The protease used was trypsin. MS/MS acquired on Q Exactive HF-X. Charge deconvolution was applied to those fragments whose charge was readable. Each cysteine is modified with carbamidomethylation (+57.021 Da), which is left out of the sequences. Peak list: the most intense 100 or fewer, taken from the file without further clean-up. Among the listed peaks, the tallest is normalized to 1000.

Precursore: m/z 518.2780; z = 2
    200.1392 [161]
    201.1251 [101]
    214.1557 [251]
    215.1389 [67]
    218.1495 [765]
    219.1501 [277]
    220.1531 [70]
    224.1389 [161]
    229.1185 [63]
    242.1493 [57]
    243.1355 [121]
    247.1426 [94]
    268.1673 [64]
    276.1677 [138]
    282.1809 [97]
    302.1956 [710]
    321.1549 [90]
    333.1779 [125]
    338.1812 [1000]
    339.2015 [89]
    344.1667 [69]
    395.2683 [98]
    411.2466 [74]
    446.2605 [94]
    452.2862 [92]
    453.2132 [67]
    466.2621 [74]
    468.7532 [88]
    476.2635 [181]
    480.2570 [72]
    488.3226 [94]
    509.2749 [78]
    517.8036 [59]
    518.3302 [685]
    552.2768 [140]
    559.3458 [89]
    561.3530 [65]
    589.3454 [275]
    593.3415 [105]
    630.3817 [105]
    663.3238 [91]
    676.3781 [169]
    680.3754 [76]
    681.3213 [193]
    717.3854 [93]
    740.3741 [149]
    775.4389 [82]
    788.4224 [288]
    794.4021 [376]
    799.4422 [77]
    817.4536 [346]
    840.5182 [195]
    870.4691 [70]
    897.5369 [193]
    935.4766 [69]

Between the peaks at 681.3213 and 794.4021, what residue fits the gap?
That is a gap of 113.0808, so it matches leucine or isoleucine (L/I) (residue mass 113.0841).

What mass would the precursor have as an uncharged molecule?
The value is 1034.541 Da, the product of (m/z − 1.00728) and 2.

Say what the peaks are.
214.1557 (a(2)), 224.1389 (b(2)-H2O), 242.1493 (b(2)), 321.1549 (y(2)-NH3), 338.1812 (y(2)), 453.2132 (y(3)), 466.2621 (b(4)-H2O), 509.2749 (prec-H2O++), 552.2768 (y(4)), 681.3213 (y(5)), 794.4021 (y(6))

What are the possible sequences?
QILEVDYR - confident, 99%

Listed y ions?
y2, y3, y4, y5 and y6.